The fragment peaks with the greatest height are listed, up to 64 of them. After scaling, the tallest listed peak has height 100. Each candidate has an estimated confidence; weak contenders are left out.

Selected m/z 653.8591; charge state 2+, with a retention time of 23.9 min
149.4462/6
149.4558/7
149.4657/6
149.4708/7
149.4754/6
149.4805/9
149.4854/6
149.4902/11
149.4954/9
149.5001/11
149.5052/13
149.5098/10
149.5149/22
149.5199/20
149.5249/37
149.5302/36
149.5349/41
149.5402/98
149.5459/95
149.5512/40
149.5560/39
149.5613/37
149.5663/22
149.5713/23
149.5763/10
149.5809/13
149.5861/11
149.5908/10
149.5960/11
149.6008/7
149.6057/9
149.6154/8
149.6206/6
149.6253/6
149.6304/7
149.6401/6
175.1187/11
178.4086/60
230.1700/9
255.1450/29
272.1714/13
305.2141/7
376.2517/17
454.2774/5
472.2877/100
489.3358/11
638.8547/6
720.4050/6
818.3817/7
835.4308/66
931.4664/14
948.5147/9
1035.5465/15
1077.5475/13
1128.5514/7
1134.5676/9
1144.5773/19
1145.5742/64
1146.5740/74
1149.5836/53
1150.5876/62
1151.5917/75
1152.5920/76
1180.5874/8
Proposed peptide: [+304.2071]-ALC[+57.0215]ADLSPR (0.99)
Modifications: a TMTpro tag on the N-terminus and carbamidomethylation on C3
Elemental formula: C49[13C]7H96N14[15N]2O17S
Bond coverage: 7 of 8
Protein match: Xaa-Pro aminopeptidase 1 (XPNPEP1, Q9NQW7)
Protein positions: 277-285
Order taken from the database: C3-A4
Annotated peaks:
149.4462/6 <none>
149.4558/7 <none>
149.4657/6 <none>
149.4708/7 <none>
149.4754/6 <none>
149.4805/9 <none>
149.4854/6 <none>
149.4902/11 <none>
149.4954/9 <none>
149.5001/11 <none>
149.5052/13 <none>
149.5098/10 <none>
149.5149/22 <none>
149.5199/20 <none>
149.5249/37 <none>
149.5302/36 <none>
149.5349/41 <none>
149.5402/98 <none>
149.5459/95 <none>
149.5512/40 <none>
149.5560/39 <none>
149.5613/37 <none>
149.5663/22 <none>
149.5713/23 <none>
149.5763/10 <none>
149.5809/13 <none>
149.5861/11 <none>
149.5908/10 <none>
149.5960/11 <none>
149.6008/7 <none>
149.6057/9 <none>
149.6154/8 <none>
149.6206/6 <none>
149.6253/6 <none>
149.6304/7 <none>
149.6401/6 <none>
175.1187/11 <y1>
178.4086/60 <none>
230.1700/9 <none>
255.1450/29 <y2-NH3>
272.1714/13 <y2>
305.2141/7 <tag ion>
376.2517/17 <b1>
454.2774/5 <y4-H2O>
472.2877/100 <y4>
489.3358/11 <b2>
638.8547/6 <none>
720.4050/6 <b4>
818.3817/7 <y7>
835.4308/66 <b5>
931.4664/14 <y8>
948.5147/9 <b6>
1035.5465/15 <b7>
1077.5475/13 <none>
1128.5514/7 <none>
1134.5676/9 <none>
1144.5773/19 <none>
1145.5742/64 <none>
1146.5740/74 <none>
1149.5836/53 <none>
1150.5876/62 <none>
1151.5917/75 <none>
1152.5920/76 <none>
1180.5874/8 <none>

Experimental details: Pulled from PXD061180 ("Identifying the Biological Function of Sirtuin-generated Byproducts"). The sample material stems from Homo sapiens. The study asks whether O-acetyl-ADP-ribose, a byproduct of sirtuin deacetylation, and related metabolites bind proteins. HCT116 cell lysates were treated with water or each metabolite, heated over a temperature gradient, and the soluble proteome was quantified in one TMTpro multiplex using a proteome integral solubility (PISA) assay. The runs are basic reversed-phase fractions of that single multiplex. Conditions of this sample: strain: HCT116; material: cell lysate; extract: soluble fraction after 48-58 °C heat gradient; multiplexed treatments: water control, O-acetyl-ADP-ribose, ADP-ribose, nicotinamide, NAD, AMP (1 mM each). Digested with trypsin. Instrument: Orbitrap Fusion Lumos, HCD.